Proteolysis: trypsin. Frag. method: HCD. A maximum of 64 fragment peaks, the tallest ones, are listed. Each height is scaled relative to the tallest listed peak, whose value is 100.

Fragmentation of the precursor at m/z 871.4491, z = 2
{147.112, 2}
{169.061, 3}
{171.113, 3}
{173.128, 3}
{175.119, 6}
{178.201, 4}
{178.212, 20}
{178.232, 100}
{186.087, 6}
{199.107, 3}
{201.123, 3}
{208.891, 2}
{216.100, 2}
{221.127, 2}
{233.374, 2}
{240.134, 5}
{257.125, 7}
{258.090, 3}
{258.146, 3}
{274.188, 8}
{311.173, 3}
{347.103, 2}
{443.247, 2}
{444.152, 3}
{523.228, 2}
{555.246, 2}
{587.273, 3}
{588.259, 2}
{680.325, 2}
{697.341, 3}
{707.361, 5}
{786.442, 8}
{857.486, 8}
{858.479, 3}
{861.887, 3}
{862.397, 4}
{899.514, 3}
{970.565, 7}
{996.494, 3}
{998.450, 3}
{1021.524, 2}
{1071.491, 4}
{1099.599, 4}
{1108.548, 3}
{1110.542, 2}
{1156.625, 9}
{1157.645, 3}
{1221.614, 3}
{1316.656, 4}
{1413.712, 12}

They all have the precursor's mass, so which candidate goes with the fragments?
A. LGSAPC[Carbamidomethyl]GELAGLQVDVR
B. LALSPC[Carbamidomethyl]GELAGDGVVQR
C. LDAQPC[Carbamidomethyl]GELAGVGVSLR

A, namely LGSAPC[Carbamidomethyl]GELAGLQVDVR.

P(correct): 99%
Fragment ions:
175.12: y_1
274.19: y_2
786.44: y_7
857.49: y_8
970.57: y_9
1099.60: y_10
1156.63: y_11
1316.66: y_12
1413.71: y_13
707.36: y_13^2+
171.11: b_2
258.15: b_3
240.13: b_3-18
311.17: b_4-18
1108.55: b_12-18
347.10: internal C[Carbamidomethyl]GE
444.15: internal PC[Carbamidomethyl]GE